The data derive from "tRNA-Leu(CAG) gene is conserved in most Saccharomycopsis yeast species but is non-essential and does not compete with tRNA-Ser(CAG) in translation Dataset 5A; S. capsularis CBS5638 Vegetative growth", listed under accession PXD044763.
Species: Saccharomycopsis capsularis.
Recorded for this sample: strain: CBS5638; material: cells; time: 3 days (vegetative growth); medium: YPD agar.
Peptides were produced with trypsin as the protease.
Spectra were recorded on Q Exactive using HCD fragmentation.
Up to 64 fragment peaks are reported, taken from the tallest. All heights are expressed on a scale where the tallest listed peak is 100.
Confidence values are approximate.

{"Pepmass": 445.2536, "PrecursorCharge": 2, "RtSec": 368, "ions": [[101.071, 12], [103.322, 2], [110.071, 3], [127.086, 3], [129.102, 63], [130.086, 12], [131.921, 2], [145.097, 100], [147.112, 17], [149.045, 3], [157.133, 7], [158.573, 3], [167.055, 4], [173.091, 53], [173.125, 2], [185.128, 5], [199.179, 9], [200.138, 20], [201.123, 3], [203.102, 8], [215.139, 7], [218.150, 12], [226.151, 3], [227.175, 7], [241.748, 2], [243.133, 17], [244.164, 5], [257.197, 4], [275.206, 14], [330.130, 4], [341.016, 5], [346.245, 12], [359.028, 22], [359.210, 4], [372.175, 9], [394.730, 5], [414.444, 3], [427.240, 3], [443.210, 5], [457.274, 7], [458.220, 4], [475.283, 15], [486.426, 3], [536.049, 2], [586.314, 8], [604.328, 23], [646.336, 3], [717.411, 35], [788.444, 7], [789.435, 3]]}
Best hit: TAIEEAKK, probability 99%
Calculated mass: 888.4916 Da | Precursor mass error: +1.1 ppm | Order not shown by the fragments: none
Assigned peaks: y1-H2O+ 129.10; y1-NH3+ 130.09; a2+ 145.10; y1+ 147.11; internal AI-CO 157.13; b2+ 173.09; internal AI 185.13; internal AK 200.14; internal IE-CO 215.14; internal IE 243.13; y2-H2O+ 257.20; y2+ 275.21; internal EEA 330.13; y3+ 346.25; y6++ 359.21; internal IEE 372.18; y7++ 394.73; internal AIEE 443.21; y4-H2O+ 457.27; internal EEAK 458.22; y4+ 475.28; y5-H2O+ 586.31; y5+ 604.33; y6+ 717.41; y7+ 788.44